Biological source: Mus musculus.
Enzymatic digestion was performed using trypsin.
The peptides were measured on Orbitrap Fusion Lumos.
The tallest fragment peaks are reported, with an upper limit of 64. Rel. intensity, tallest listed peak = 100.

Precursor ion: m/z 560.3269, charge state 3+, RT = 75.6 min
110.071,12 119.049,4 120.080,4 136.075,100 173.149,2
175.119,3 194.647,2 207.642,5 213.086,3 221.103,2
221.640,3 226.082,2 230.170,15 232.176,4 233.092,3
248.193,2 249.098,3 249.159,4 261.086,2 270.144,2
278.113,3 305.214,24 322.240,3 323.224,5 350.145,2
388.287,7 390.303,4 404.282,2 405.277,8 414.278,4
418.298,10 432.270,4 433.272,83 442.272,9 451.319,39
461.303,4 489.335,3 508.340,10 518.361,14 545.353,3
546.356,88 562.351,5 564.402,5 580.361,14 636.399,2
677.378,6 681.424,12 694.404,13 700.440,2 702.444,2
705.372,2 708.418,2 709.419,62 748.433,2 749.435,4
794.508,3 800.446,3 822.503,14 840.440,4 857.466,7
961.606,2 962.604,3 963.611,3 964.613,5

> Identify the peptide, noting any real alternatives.
(+304.21)-QIYIYNEK(+304.21) (0.99)

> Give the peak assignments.
y(1) (451.319) | y(2) (580.361) | y(3) (694.404) | y(4) (857.466) | b(1) (433.272) | b(2) (546.356) | b(3) (709.419) | b(4) (822.503) | y(2)-H2O (562.351) | y(3)-NH3 (677.378) | y(4)-NH3 (840.440) | a(1) (405.277) | a(2) (518.361) | a(3) (681.424) | a(4) (794.508) | internal YN (278.113) | imm Y (136.075) | cleaved tag (305.214)

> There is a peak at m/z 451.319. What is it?
m/z 451.319 = y(1); the last residue (K), charge 1+.

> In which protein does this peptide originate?
Nuclear pore complex protein Nup93 (Nup93, Q8BJ71), residues 188 to 195.

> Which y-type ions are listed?
y1, y2, y3 and y4.